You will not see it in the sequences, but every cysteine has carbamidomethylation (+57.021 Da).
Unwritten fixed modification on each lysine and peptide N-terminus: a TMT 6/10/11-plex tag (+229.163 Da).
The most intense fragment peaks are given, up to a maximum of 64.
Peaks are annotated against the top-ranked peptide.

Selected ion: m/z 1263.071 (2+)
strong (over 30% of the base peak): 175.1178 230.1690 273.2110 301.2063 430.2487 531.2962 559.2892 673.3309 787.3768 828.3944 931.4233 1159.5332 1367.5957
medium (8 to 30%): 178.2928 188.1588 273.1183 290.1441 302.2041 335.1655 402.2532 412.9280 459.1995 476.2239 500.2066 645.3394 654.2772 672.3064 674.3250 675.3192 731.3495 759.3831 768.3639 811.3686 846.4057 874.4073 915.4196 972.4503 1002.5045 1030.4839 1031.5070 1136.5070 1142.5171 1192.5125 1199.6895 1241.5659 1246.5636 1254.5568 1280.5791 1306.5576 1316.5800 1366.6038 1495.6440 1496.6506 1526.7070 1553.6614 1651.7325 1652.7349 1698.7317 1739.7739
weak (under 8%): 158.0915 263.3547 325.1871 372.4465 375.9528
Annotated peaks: 175.1178 y1 +R | 290.1441 y2 +D | 476.2239 y3 +W | 674.3250 y5 +PT | 731.3495 y6 +G | 828.3944 y7 +P | 915.4196 y8 +S | 972.4503 y9 +G | 1366.6038 y13 | 1495.6440 y14 +E | 1651.7325 y16 +GV | 301.2063 b1 +A | 430.2487 b2 +E | 559.2892 b3 +E | 673.3309 b4 +N | 787.3768 b5 +N | 874.4073 b6 +S | 931.4233 b7 +G | 1030.4839 b8 +V | 1159.5332 b9 +E | 1246.5636 b10 +S | 1553.6614 b13 +SGY | 158.0915 y1-NH3 | 273.1183 y2-NH3 | 459.1995 y3-NH3 | 811.3686 y7-NH3 | 1142.5171 b9-NH3 | 1316.5800 b11-NH3 | 273.2110 a1 | 402.2532 a2 | 531.2962 a3 | 645.3394 a4 | 759.3831 a5 | 846.4057 a6 | 1002.5045 a8 | 1254.5568 p-NH3^2+ | 230.1690 cleaved tag | 1367.5957 y13 M+1 | 1496.6506 y14 M+1 | 1652.7349 y16 M+1
Interpretation: AEENNSGVESSGYGSPGPTWDR (prob. 0.99)
Mods: only the fixed ones
Molecular formula: C103[13C]4H158N29[15N]O41
Calculated mass: 2524.1305 Da
Bond coverage: 18 of 21
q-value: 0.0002
From protein: ATP-dependent RNA helicase A (Dhx9, O70133)
Species: Mus musculus

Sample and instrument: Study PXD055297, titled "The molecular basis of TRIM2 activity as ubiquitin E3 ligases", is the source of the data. The study's record names Homo sapiens and Mus musculus. Sample conditions: method: TMT isobaric labelling, high pH reversed-phase fractionation, nanoLC-MS/MS DDA; fraction: fraction 3. Digestion: trypsin. The fragmentation method was HCD.